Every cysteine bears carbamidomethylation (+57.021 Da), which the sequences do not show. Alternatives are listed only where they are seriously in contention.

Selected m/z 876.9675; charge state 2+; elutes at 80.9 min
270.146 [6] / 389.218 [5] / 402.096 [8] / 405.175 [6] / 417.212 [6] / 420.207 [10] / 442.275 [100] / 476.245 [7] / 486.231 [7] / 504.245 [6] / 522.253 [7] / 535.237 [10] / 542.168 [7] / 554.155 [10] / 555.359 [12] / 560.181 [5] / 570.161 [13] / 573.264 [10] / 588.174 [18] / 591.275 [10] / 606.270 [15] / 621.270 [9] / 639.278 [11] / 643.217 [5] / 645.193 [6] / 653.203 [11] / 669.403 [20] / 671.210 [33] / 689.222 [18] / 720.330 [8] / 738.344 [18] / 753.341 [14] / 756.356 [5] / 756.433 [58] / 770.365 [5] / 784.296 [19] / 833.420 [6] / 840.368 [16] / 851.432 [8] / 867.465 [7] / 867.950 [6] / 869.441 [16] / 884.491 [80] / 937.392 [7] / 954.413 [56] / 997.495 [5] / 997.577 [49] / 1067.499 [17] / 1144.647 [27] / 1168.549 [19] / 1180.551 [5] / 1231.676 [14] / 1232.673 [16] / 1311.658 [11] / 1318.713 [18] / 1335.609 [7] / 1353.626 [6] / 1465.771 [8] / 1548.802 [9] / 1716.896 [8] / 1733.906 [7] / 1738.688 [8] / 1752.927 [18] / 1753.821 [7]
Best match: VSTFSSFIQSNIPGIR
Probability correct: 0.99
Modified residues: none; Matched intensity: 58%; Backbone bonds with an ion: 10 of 15; Observed mass: 1751.920 Da; Residues whose order the peaks leave open: V1-T3, P13-R16
Identified fragments:
b3-H2O 270.146
int(FIQ) 389.218
b4-H2O 417.212
y4 442.275
b5-H2O 504.245
b5 522.253
y5 555.359
b6-H2O 591.275
y6 669.403
b7-H2O 738.344
b7 756.356
y7 756.433
b8-H2O 851.432
y8-NH3 867.465
prec-H2O++ 867.950
b8 869.441
y8 884.491
b9 997.495
y9 997.577
b10-NH3 1067.499
y10 1144.647
b11-H2O 1180.551
y11 1231.676
y11 13C 1232.673
b12 1311.658
y12 1318.713
y13 1465.771
y14-H2O 1548.802
prec 1752.927

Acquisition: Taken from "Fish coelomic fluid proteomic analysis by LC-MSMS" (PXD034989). Protease used: trypsin. Which instrument? timsTOF Pro.